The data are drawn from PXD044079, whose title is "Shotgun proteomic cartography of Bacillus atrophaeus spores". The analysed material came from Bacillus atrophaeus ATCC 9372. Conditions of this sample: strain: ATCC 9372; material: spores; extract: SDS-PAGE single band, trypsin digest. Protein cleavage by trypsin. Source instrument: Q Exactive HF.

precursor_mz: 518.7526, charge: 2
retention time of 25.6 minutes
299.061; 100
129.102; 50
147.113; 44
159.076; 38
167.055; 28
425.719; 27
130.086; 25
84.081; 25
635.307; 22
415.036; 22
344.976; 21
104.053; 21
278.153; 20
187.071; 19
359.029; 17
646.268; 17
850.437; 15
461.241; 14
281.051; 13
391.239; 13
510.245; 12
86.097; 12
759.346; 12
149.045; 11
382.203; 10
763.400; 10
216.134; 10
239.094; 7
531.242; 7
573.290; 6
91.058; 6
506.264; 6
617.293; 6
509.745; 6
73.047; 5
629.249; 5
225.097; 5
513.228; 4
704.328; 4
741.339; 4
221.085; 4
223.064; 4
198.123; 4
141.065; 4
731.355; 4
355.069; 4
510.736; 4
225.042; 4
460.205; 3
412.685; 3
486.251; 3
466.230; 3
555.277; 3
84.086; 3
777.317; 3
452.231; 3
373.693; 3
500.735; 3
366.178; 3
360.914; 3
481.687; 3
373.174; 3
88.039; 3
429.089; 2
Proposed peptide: DASKEDIMK
Conf.: 0.99
Error: -0.0 ppm
Explained intensity: 61%
Species: Bacillus atrophaeus
Peaks accounted for: 129.102 (y1-H2O), 147.113 (y1), 159.076 (a2), 425.719 (y7^2+), 130.086 (y1-NH3), 84.081 (K-NH3 immonium), 635.307 (y5), 104.053 (M immonium), 278.153 (y2), 187.071 (b2), 646.268 (b6), 850.437 (y7), 461.241 (y8^2+), 391.239 (y3), 510.245 (precursor-NH3^2+), 86.097 (L/I immonium), 759.346 (b7), 382.203 (y6^2+), 763.400 (y6), 216.134 (int. SK), 531.242 (b5), 506.264 (y4), 617.293 (y5-H2O), 509.745 (precursor-H2O^2+), 629.249 (b6-NH3), 513.228 (b5-H2O), 741.339 (b7-H2O), 198.123 (int. SK-H2O), 731.355 (a7), 460.205 (int. SKED), 452.231 (y8-H2O^2+), 373.693 (y6-NH3^2+), 373.174 (int. KED), 88.039 (a1)